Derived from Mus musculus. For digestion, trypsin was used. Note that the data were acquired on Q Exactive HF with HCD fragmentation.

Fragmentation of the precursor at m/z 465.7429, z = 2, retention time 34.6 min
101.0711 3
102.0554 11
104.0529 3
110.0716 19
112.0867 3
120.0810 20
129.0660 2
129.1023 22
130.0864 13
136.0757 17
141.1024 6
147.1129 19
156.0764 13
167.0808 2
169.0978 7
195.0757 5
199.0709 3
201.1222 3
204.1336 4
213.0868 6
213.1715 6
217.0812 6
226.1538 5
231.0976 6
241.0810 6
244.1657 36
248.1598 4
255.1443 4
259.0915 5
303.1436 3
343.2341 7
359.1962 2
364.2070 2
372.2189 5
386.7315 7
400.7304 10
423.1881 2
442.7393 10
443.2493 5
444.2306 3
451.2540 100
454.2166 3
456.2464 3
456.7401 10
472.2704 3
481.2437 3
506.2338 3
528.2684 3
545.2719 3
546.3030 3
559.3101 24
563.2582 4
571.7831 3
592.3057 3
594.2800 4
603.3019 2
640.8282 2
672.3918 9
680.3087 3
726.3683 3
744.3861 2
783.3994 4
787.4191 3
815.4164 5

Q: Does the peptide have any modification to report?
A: No, none.

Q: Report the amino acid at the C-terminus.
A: Lysine, written K.

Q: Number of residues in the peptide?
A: The peptide is 8 residues long.

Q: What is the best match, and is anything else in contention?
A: EEISEVPK [very strong]

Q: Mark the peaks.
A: 244.1657: y2, 559.3101: y5, 129.1023: y1-H2O, 147.1129: y1, 130.0864: y1-NH3, 102.0554: a1, 456.7401: parent-H2O 2+, 672.3918: y6, 343.2341: y3, 231.0976: a2, 241.0810: b2-H2O, 226.1538: y2-H2O, 259.0915: b2

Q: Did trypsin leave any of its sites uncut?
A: No missed cleavages.